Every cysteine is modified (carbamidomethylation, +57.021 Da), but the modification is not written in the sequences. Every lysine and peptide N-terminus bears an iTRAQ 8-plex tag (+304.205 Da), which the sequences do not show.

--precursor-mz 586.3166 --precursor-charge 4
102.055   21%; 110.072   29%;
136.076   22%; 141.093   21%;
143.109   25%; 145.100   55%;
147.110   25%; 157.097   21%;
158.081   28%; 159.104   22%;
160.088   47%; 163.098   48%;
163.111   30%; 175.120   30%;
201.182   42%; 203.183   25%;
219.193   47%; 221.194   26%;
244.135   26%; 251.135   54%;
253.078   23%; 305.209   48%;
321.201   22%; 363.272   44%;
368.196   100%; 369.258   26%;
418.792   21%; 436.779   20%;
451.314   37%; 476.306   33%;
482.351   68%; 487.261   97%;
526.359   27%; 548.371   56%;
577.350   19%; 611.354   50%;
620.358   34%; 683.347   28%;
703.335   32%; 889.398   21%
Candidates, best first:
  KVDNSSLTGESEPQSR (99%)
PTMs: only the fixed ones | Chemical formula: C83[13C]14H164N28[15N]2O36 | Calculated mass: 2341.2335 Da | Precursor error: +1.6 ppm | Bonds covered: 8 of 15 | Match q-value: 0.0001 | Termini: one end was not made by the enzyme | Residues the ladder does not order: N4-S6, L7-T8, G9-E10, S11-E12, P13-S15
Explained peaks: 175.12 -> y1, 487.26 -> y4, 244.14 -> y4++, 703.34 -> y6, 889.40 -> y8, 369.26 -> b1++, 418.79 -> b2++, 476.31 -> b3++, 620.36 -> b6++, 611.35 -> b6-H2O++, 102.06 -> imm(E), 305.21 -> tag ion

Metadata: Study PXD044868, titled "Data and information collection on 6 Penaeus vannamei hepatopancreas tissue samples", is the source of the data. Sample from Penaeus vannamei. The proteins underwent trypsin digestion. The spectra were recorded on Q Exactive HF.